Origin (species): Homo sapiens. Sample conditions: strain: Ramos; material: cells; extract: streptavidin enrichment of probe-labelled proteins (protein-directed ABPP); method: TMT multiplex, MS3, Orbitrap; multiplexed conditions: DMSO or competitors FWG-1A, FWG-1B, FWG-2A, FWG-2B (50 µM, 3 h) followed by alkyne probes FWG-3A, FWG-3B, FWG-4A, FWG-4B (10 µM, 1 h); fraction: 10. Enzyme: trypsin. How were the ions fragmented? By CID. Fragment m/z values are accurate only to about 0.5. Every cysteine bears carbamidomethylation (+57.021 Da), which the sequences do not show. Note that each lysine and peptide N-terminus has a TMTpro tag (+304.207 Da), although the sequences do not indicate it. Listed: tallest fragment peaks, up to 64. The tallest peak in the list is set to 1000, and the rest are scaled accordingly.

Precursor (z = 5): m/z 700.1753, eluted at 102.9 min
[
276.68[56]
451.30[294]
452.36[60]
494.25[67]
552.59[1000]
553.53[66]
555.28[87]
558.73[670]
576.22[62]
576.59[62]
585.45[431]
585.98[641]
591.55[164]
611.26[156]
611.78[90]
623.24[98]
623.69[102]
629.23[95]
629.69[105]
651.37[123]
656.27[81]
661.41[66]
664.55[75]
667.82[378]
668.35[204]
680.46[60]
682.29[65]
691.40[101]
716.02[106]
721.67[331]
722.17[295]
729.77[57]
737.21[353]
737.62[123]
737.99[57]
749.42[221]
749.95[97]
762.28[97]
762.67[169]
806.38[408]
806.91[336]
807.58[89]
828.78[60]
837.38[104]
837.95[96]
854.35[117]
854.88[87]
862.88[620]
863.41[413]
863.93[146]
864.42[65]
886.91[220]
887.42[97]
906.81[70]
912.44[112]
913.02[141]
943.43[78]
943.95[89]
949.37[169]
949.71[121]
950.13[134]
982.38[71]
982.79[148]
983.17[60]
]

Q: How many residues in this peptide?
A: Residues: 22.

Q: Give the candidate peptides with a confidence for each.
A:
  EENKSDM(+15.99)NTVLNYIFSHAQVTK (confidence 0.99)

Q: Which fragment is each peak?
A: y(2)^2 276.68, y(1) 451.30, y(1) iso1 452.36, y(6)^2 494.25, y(2) 552.59, y(2) iso1 553.53, b(4)^2 555.28, y(3) 651.37, b(6)^2 656.27, y(9)^2 667.82, y(15)^3 680.46, y(10)^2 749.42, y(11)^2 806.38, b(9)^2 837.38, y(12)^2 862.88, b(10)^2 886.91, y(13)^2 913.02, b(11)^2 943.43, b(19)^3 949.71, b(20)^3 982.79

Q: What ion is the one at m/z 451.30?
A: You are looking at y(1) at m/z 451.30, which corresponds to the last residue (K), charge 1+.

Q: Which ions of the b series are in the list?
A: b4, b6, b9, b10, b11, b19 and b20.

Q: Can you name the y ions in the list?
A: y1, y2, y3, y6, y9, y10, y11, y12, y13 and y15.